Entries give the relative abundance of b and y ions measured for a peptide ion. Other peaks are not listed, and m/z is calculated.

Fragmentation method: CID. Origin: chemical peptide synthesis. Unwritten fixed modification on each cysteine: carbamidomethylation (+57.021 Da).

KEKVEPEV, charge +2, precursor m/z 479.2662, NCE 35
420.727   1.00 [b7^2]
344.182   0.47 [y3]
614.351   0.37 [b5]
829.430   0.31 [y7]
700.388   0.09 [y6]
840.446   0.09 [b7]
386.240   0.06 [b3]
247.129   0.04 [y2]
356.205   0.04 [b6^2]
711.404   0.04 [b6]
258.145   0.03 [b2]
473.224   0.03 [y4]
485.308   0.03 [b4]

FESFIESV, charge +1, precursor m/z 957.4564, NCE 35
753.345   1.00 [b6]
840.377   0.78 [b7]
624.303   0.65 [b5]
681.345   0.17 [y6]
364.150   0.13 [b3]
511.219   0.12 [b4]
594.313   0.10 [y5]
447.245   0.09 [y4]
277.118   0.07 [b2]
334.161   0.02 [y3]
810.388   0.02 [y7]

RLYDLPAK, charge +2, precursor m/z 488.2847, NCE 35
548.283   1.00 [b4]
428.287   0.81 [y4]
661.367   0.31 [b5]
829.457   0.19 [b7]
315.203   0.16 [y3]
410.234   0.12 [y7^2]
218.150   0.04 [y2]
147.113   0.03 [y1]
819.461   0.02 [y7]
379.713   0.01 [b6^2]

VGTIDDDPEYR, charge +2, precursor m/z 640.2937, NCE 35
909.358   1.00 [y7]
564.278   0.69 [y4]
794.332   0.33 [y6]
679.305   0.24 [y5]
716.310   0.23 [b7]
1022.443   0.18 [y8]
562.249   0.17 [y9^2]
338.182   0.15 [y2]
486.256   0.10 [b5]
590.759   0.08 [y10^2]
601.283   0.08 [b6]
258.145   0.07 [b3]
942.405   0.07 [b9]
511.725   0.06 [y8^2]
371.229   0.05 [b4]
1180.512   0.05 [y10]
1123.490   0.03 [y9]
467.225   0.02 [y3]
1105.468   0.02 [b10]

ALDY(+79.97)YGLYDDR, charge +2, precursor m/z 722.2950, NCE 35
568.236   1.00 [y4]
738.342   0.94 [y6]
901.405   0.75 [y7]
876.354   0.50 [b7]
1259.462   0.44 [y9]
630.234   0.41 [y9^2]
706.248   0.38 [b5]
405.173   0.35 [y3]
543.185   0.32 [b4]
681.320   0.31 [y5]
1039.417   0.25 [b8]
1144.435   0.21 [y8]
290.146   0.20 [y2]
1154.444   0.15 [b9]
763.270   0.14 [b6]
686.776   0.12 [y10^2]
341.164   0.11 [y5^2]
300.155   0.07 [b3]
1269.471   0.07 [b10]
572.721   0.03 [y8^2]
451.206   0.01 [y7^2]

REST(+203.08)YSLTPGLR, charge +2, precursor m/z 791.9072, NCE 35
1141.537   1.00 [b8]
1408.695   0.87 [b11]
1426.706   0.70 [y11]
442.277   0.57 [y4]
743.441   0.41 [y7]
1297.663   0.32 [y10]
1040.490   0.21 [b7]
543.325   0.16 [y5]
906.504   0.15 [y8]
1295.611   0.13 [b10]
656.409   0.12 [y6]
571.272   0.11 [b8^2]
649.335   0.11 [y10^2]
840.373   0.11 [b5]
1210.631   0.11 [y9]
286.151   0.10 [b2]
677.310   0.08 [b4]
288.203   0.07 [y2]
927.405   0.07 [b6]
619.799   0.06 [b9^2]
345.224   0.05 [y3]
605.819   0.05 [y9^2]
328.708   0.04 [y6^2]
373.183   0.04 [b3]
520.748   0.04 [b7^2]
372.224   0.02 [y7^2]
1238.590   0.02 [b9]
713.857   0.01 [y11^2]

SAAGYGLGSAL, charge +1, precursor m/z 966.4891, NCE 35
835.394   1.00 [b10]
808.420   0.64 [y9]
517.298   0.60 [y6]
737.383   0.38 [y8]
764.357   0.38 [b9]
460.277   0.27 [y5]
620.304   0.27 [b7]
677.325   0.16 [b8]
680.361   0.13 [y7]
450.198   0.04 [b5]
507.220   0.04 [b6]

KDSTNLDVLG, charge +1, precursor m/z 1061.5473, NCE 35
986.515   1.00 [b9]
873.431   0.70 [b8]
774.363   0.43 [b7]
659.336   0.16 [b6]
630.346   0.05 [y6]
546.252   0.02 [b5]
818.425   0.02 [y8]
933.452   0.02 [y9]

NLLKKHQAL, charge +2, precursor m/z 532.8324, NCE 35
467.285   1.00 [b8^2]
724.446   0.76 [y6]
419.269   0.69 [y7^2]
468.257   0.69 [y4]
837.531   0.65 [y7]
475.811   0.63 [y8^2]
341.218   0.53 [b3]
596.352   0.45 [y5]
597.408   0.43 [b5]
431.767   0.33 [b7^2]
228.134   0.31 [b2]
469.313   0.14 [b4]
331.198   0.10 [y3]
362.727   0.04 [y6^2]
734.467   0.04 [b6]
862.526   0.04 [b7]
203.139   0.02 [y2]
367.737   0.02 [b6^2]